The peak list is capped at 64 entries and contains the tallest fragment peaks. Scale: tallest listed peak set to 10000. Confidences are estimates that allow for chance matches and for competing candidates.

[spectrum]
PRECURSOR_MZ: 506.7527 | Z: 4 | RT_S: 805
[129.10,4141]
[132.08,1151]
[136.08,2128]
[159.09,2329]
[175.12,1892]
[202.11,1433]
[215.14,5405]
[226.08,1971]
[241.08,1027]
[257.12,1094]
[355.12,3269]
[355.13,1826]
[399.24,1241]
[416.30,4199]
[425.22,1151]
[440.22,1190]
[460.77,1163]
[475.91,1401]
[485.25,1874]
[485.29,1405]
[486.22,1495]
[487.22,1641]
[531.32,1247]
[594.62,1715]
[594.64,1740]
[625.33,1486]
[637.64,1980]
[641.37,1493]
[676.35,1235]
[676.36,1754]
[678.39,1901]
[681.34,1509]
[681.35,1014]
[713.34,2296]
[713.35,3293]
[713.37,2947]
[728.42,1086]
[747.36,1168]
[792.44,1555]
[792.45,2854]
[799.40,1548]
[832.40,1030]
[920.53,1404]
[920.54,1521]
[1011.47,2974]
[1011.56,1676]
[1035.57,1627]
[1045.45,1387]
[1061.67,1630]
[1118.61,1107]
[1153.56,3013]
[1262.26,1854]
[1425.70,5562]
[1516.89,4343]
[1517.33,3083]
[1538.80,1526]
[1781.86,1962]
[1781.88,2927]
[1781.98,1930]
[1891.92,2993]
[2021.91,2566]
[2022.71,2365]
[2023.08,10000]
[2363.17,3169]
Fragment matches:
- y1 +R, 175.12
- y3 +KI, 416.30
- y4 +D, 531.32
- y5 +F, 678.39
- y6 +N, 792.44
- y7 +K, 920.53
- y7++, 460.77
- y8 +D, 1035.57
- y11 +GWM(+15.99), 1425.70
- y11++, 713.35
- y11+++, 475.91
- y12 +I, 1538.80
- y14 +EN, 1781.86
- y14+++, 594.62
- y15+++ +E, 637.64
- b4, 486.22
- y11-CH4SO++, 681.35
- a2, 215.14
Peptide call: IEENIGWM(+15.99)DKNFDKIR
Confidence: 98%
PTMs: oxidation on M8; Mass error: -0.8 ppm; Explained intensity: 29%; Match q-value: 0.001; Source protein: Endoplasmic reticulum aminopeptidase 1 (ERAP1, Q9NZ08); Position in protein: 915-930; Species: Homo sapiens; Precursor neutral mass: 2022.982 Da; Order not shown by the fragments: E3-N4, G6-M8, K14-I15

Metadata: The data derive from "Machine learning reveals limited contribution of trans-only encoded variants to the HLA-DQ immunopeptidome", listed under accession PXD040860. The sample was prepared from Homo sapiens. HLA-DQ-bound peptides were purified with an HLA-DQ-specific antibody from 16 HLA-homozygous B lymphoblastoid cell lines covering 14 frequent HLA-DQ molecules. The data were used to train and evaluate a peptide presentation predictor and to test whether trans-only HLA-DQ alpha/beta variants contribute to the HLA-DQ immunopeptidome. Each cell line's eluate was fractionated by reversed-phase HPLC, and each fraction was run separately. Sample details: run type: fraction series; strain: IHW09004; material: HLA-homozygous B lymphoblastoid cells; medium: RPMI with 15% fetal bovine serum and sodium pyruvate; extract: HLA-DQ-bound peptides (SPVL3 antibody affinity eluate); fraction: RP-HPLC fraction 22. The experiment did not involve protease digestion of the sample. The spectra were recorded on TripleTOF 5600.